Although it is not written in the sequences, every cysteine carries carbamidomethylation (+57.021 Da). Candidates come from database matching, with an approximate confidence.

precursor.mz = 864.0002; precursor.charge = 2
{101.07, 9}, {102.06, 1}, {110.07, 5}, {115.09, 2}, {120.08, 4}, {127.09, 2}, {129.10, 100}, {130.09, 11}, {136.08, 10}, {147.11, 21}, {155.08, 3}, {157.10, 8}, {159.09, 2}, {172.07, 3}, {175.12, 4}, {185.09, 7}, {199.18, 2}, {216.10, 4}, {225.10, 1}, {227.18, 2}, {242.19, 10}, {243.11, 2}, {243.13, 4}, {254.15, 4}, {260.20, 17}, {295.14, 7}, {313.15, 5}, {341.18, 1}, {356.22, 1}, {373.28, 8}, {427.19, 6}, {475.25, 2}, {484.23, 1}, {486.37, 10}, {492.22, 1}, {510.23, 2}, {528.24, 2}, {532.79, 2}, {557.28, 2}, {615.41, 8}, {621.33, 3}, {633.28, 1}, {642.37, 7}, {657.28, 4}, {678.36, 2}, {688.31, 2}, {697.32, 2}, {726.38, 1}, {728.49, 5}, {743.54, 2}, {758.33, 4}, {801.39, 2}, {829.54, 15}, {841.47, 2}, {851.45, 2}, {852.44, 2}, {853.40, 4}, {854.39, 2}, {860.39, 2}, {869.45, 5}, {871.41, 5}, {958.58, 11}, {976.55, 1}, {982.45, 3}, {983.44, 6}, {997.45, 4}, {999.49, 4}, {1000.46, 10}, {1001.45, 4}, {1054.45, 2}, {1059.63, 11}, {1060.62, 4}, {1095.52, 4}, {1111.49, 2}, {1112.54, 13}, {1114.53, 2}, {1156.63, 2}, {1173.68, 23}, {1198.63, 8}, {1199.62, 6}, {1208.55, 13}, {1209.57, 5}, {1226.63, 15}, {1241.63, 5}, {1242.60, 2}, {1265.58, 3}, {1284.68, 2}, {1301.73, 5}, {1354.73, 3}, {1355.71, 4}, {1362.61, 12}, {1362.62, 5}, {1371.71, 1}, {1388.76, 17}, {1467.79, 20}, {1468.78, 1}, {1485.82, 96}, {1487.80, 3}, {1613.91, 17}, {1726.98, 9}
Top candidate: IKPSQNTETLELLLK [confident]
Mods: none
Theoretical neutral mass: 1725.9877 Da
Intensity explained: 67%
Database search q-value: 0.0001
Fragment assignments: [(101.07, "immonium Q"), (102.06, "immonium E"), (129.10, "y1-H2O"), (130.09, "y1-NH3"), (147.11, "y1"), (157.10, "PS-CO internal"), (185.09, "PS internal"), (199.18, "LL-CO internal"), (216.10, "SQ internal"), (227.18, "LL internal"), (242.19, "b2"), (243.11, "QN internal"), (243.13, "LE internal"), (260.20, "y2"), (295.14, "PSQ-H2O internal"), (313.15, "PSQ internal"), (356.22, "LEL internal"), (373.28, "y3"), (427.19, "PSQN internal"), (486.37, "y4"), (528.24, "PSQNT internal"), (615.41, "y5"), (621.33, "b11^2+"), (642.37, "y11-H2O^2+"), (657.28, "PSQNTE internal"), (728.49, "y6"), (829.54, "y7"), (958.58, "y8"), (1059.63, "y9"), (1156.63, "y10-NH3"), (1173.68, "y10"), (1241.63, "b11"), (1301.73, "y11"), (1354.73, "b12"), (1388.76, "y12"), (1467.79, "b13"), (1468.78, "y13-NH3"), (1485.82, "y13"), (1613.91, "y14")]

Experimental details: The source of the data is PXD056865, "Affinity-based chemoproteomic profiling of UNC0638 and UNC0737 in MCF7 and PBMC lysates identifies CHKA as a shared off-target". Organism(s): Homo sapiens. Proteolysis was carried out with trypsin. Acquisition was done on Q Exactive. Peaks come from MaxQuant's processed lists, in which most multiply charged fragments are given as 1+.